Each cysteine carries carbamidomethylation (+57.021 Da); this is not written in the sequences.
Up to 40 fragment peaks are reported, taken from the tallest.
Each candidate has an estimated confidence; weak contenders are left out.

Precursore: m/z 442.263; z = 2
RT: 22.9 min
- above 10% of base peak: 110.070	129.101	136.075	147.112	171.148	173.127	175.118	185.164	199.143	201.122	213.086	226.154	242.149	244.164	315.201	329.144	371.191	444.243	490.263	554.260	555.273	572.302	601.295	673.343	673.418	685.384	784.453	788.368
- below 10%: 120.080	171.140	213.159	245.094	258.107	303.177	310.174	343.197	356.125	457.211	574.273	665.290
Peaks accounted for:
129.10: y(1)-H2O
147.11: y(1)
171.15: a(2)
185.16: int VI-CO
199.14: b(2)
213.16: int VI
226.15: y(2)-H2O
242.15: int IQ
244.16: y(2)
258.11: int QE
315.20: y(3)
329.14: int QEA
343.20: y(6)++
371.19: int IQE
444.24: y(4)
555.27: y(5)-NH3
572.30: y(5)
685.38: y(6)
784.45: y(7)
Candidates:
1. VVIQEAPK, 0.99
Mods: none | Chemical formula: C40H70N10O12 | Calculated mass: 882.5175 Da | Explained intensity: 66% | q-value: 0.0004 | Source protein: alpha-L-rhamnosidase (Fjoh_4085, A5FCH3) | Location: 343-350 | Measured neutral mass: 882.511 Da

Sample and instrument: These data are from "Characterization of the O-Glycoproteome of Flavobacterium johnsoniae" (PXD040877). The biological material was derived from Flavobacterium johnsoniae UW101. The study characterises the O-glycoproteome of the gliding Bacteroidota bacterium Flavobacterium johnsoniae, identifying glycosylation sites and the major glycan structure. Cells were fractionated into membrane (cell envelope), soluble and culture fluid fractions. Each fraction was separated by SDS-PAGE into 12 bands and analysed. Conditions of this sample: strain: UW101; material: soluble fraction; extract: SDS-PAGE gel bands, trypsin digest. Protein cleavage by trypsin. Instrument used: Orbitrap Fusion Lumos.